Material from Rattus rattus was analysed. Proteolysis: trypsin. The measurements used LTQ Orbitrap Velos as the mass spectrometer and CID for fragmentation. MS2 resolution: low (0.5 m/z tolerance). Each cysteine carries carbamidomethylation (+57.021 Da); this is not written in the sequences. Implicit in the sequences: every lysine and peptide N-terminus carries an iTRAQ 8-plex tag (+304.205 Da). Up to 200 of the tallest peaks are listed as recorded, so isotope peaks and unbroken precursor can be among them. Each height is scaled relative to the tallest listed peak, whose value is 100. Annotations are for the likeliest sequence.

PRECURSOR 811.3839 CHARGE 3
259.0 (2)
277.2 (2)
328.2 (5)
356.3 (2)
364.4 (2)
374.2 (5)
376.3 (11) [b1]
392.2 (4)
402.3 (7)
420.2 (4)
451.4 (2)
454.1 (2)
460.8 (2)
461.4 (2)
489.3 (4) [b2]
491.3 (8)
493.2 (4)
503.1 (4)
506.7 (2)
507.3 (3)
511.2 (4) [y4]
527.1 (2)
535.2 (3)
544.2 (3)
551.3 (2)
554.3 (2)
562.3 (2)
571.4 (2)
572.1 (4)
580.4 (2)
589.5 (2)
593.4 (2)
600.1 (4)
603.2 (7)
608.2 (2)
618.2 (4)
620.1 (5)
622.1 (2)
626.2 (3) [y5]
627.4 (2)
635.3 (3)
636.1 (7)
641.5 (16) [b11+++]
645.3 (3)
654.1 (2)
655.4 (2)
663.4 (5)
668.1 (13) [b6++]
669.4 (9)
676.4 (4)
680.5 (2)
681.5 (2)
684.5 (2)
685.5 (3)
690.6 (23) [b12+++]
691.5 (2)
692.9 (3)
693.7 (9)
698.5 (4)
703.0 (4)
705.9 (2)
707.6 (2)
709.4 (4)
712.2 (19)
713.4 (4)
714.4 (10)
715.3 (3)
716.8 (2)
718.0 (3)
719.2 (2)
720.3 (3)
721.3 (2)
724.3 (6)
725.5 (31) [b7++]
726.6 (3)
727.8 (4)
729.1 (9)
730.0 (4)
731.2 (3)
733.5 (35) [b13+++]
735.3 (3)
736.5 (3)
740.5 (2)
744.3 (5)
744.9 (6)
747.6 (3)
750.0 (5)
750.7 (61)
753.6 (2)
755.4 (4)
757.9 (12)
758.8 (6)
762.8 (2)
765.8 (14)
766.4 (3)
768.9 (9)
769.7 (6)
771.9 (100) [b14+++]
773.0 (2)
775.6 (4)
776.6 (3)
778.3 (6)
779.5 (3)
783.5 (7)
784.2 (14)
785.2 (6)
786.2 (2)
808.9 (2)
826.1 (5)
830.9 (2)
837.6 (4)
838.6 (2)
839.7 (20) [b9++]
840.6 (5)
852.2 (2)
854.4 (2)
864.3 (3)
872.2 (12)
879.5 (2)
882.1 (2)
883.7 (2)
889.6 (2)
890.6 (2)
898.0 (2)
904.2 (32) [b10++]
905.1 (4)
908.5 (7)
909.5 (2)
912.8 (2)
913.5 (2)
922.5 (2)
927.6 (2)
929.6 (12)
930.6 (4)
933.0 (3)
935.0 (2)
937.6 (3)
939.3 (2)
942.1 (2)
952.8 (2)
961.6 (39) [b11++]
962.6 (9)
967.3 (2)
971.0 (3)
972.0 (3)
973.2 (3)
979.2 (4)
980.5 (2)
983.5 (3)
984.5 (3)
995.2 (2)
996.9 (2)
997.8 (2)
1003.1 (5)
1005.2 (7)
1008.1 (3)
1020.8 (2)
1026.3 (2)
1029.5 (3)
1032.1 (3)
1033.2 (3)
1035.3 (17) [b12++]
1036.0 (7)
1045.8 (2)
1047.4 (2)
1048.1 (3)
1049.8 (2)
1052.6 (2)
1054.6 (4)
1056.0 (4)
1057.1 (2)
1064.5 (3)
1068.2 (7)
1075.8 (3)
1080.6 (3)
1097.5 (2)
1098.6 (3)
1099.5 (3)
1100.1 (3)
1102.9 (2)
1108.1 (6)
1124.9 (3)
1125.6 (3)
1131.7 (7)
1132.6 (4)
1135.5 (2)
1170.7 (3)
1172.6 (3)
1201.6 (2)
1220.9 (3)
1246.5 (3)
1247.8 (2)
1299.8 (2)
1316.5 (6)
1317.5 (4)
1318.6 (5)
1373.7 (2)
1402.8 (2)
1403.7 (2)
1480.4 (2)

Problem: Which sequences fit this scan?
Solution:
1. ALKM[Oxidation]HEDEVEDM[Oxidation]EDT [99%]

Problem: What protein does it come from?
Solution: Probable JmjC domain-containing histone demethylation protein 2C (Jmjd1c, A0A8I5ZN85, Rattus norvegicus), residues 2512 to 2526 (shared; other genes: 2).

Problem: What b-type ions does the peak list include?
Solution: b1, b2, b6, b7, b9, b10, b11, b12, b13 and b14.

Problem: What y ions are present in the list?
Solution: y4 and y5.